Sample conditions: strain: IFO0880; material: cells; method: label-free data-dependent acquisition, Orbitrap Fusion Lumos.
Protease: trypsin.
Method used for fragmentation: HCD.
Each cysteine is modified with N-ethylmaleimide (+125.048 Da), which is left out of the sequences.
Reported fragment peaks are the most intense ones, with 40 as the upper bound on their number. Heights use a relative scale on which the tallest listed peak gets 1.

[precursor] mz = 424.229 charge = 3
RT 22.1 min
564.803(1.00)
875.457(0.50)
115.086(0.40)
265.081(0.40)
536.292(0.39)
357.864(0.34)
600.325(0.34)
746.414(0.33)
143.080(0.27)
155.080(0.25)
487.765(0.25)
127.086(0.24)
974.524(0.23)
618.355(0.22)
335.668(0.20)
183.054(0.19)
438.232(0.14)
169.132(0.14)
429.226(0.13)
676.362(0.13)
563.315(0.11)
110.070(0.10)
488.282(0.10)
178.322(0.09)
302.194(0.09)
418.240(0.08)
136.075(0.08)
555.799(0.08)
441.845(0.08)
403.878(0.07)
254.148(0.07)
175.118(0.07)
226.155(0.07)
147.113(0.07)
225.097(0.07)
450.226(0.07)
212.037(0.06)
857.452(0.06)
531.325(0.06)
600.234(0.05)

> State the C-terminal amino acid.
K, lysine.

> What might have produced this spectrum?
AAGPVEQSIRDK
Confidence in the match: 0.99
Close rivals: -

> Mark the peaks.
147.113 is y1 | 418.240 is y3 | 531.325 is y4 | 618.355 is y5 | 746.414 is y6 | 875.457 is y7 | 438.232 is y7 2+ | 974.524 is y8 | 487.765 is y8 2+ | 536.292 is y9 2+ | 357.864 is y9 3+ | 564.803 is y10 2+ | 600.325 is y11 2+ | 143.080 is b2 | 857.452 is y7-H2O | 429.226 is y7-H2O 2+ | 555.799 is y10-H2O 2+ | 115.086 is a2 | 127.086 is int. GP-CO | 155.080 is int. GP | 254.148 is int. GPV